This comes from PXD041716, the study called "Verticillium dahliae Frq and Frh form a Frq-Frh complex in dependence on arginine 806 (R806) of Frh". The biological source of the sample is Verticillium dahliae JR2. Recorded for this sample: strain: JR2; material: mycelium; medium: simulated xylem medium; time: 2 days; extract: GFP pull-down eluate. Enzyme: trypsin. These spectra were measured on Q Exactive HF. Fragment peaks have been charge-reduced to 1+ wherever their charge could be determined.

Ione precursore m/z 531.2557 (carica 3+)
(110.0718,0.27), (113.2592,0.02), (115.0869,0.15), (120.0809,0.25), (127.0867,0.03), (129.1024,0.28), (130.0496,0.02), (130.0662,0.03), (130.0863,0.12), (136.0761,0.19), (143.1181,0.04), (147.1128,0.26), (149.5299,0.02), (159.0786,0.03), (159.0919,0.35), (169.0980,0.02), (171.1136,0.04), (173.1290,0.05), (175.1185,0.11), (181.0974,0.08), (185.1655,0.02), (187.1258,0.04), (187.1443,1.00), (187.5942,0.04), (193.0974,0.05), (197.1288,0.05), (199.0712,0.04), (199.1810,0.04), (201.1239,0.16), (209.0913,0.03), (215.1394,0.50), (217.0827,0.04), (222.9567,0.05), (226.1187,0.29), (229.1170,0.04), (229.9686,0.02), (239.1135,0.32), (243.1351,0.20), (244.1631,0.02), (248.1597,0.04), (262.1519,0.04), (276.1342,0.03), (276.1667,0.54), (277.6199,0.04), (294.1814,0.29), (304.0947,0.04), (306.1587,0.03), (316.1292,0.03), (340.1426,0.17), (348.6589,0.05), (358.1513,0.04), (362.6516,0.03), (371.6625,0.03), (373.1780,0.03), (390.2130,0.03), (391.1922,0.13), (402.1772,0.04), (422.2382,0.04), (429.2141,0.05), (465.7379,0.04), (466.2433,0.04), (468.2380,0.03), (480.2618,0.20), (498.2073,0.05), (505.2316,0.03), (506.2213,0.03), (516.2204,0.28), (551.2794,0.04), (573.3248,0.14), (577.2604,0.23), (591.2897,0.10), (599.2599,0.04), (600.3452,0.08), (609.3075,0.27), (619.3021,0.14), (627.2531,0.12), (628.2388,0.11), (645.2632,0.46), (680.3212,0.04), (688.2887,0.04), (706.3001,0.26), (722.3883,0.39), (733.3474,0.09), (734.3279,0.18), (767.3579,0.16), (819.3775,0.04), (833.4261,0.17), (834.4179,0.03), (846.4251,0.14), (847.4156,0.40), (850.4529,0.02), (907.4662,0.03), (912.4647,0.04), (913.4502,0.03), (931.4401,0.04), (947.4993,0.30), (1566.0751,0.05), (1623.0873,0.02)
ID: HTYNEPQIEWFK (0.99)
Elemental formula: C75H102N18O21
Bond coverage: 10 of 11
Precursor neutral mass: 1590.745 Da
Order not fixed by the main ion series: H1-T2
Ions assigned:
  110.0718 immonium H
  120.0809 immonium F
  129.1024 y(1)-H2O+
  130.0863 y(1)-NH3+
  136.0761 immonium Y
  147.1128 y(1)+
  159.0919 immonium W
  239.1135 b(2)+
  294.1814 y(2)+
  371.6625 b(6)++
  402.1772 b(3)+
  429.2141 internal IEW
  465.7379 y(7)-NH3++
  466.2433 y(7)-NH3++ 13C
  480.2618 y(3)+
  498.2073 b(4)-H2O+
  516.2204 b(4)+
  591.2897 y(4)-H2O+
  609.3075 y(4)+
  627.2531 b(5)-H2O+
  628.2388 b(5)-NH3+
  645.2632 b(5)+
  722.3883 y(5)+
  833.4261 y(6)-NH3+
  850.4529 y(6)+
  947.4993 y(7)+